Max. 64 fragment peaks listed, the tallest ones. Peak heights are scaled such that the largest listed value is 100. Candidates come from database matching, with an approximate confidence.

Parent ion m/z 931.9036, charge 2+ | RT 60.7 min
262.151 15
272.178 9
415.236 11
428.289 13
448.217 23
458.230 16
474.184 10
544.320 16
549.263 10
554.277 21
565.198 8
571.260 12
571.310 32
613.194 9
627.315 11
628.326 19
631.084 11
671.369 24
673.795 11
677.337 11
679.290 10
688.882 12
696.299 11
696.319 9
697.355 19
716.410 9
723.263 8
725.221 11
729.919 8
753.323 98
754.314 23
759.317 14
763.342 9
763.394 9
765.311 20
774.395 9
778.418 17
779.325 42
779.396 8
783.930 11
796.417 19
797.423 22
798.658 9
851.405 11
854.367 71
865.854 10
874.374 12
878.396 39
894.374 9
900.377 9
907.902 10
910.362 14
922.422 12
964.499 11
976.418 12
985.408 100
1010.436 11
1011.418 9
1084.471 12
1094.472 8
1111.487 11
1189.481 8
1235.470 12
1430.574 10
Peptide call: ITENIGC[+47.9847]VMTGM[+15.9949]TADSR
Certainty: very likely
Elemental formula: C71H123N21O31S3
Calculated mass: 1861.7856 Da
Intensity explained: 47%
Backbone bonds with an ion: 11 of 16
Species: Homo sapiens
Precursor neutral mass: 1861.793 Da
Peak identities: 262.15 is y_2, 448.22 is y_4, 458.23 is b_4, 549.26 is y_5, 554.28 is b_5-NH3, 571.31 is b_5, 628.33 is b_6, 696.30 is y_6, 753.32 is y_7, 779.33 is b_7, 854.37 is y_8, 878.40 is b_8, 985.41 is y_9, 1084.47 is y_10, 1235.47 is y_11

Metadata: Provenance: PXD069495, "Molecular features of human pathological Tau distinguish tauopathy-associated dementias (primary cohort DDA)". Origin (species): Homo sapiens. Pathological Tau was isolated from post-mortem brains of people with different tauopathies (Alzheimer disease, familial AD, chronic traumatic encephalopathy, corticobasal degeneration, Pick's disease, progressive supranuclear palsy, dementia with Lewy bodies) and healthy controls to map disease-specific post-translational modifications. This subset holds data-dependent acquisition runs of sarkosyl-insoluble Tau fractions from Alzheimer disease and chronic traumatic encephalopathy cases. Experimental condition: material: cerebral cortex; clinical group: Alzheimer disease; extract: sarkosyl-insoluble fraction. The digesting enzyme was trypsin. MS instrument: timsTOF Pro.